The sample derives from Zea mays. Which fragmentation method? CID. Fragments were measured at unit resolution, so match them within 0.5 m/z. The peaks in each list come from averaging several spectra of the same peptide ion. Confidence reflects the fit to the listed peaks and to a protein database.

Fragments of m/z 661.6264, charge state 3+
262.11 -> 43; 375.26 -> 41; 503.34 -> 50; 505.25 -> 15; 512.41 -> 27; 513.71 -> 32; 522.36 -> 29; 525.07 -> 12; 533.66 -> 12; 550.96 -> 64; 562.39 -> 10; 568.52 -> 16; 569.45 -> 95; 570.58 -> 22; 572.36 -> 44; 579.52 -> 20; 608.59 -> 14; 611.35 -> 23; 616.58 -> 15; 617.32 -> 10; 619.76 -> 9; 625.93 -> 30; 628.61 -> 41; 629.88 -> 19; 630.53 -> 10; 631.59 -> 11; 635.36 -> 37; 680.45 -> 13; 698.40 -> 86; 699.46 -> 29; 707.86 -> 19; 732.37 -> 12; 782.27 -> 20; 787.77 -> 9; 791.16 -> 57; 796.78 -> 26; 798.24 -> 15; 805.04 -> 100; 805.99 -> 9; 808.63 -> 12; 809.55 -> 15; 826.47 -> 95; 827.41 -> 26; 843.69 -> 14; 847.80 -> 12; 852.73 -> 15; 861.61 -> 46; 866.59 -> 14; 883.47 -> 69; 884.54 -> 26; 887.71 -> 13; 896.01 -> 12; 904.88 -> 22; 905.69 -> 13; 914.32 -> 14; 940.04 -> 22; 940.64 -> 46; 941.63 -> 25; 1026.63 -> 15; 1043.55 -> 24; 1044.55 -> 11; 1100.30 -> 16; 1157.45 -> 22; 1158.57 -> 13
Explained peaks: 262.11 y2; 375.26 y3; 512.41 y4; 569.45 y5; 698.40 y6; 883.47 y8; 1043.55 y9; 522.36 y9 2+; 503.34 b3; 550.96 b7 2+; 707.86 b10 2+; 805.04 b12 2+; 861.61 b13 2+; 904.88 b14 2+; 680.45 y6-H2O; 896.01 b14-H2O 2+; 579.52 y10 2+ or b8 2+; 826.47 y7 or b5; 1157.45 b8 or y10; 570.58 y5 13C; 699.46 y6 13C; 884.54 y8 13C; 1044.55 y9 13C
Hits:
- (tmt)-GSEC(cam)YNC(cam)GQEGHISR | almost certain
Mods: a TMT 6/10/11-plex tag on the N-terminus, carbamidomethylation on C4 and carbamidomethylation on C7 | Molecular formula: C76[13C]4H124N25[15N]O29S2 | Calculated monoisotopic mass: 1981.8573 Da | Bond coverage: 9 of 14 | Order taken from the database: G1-E3, C4-N6, G8-Q9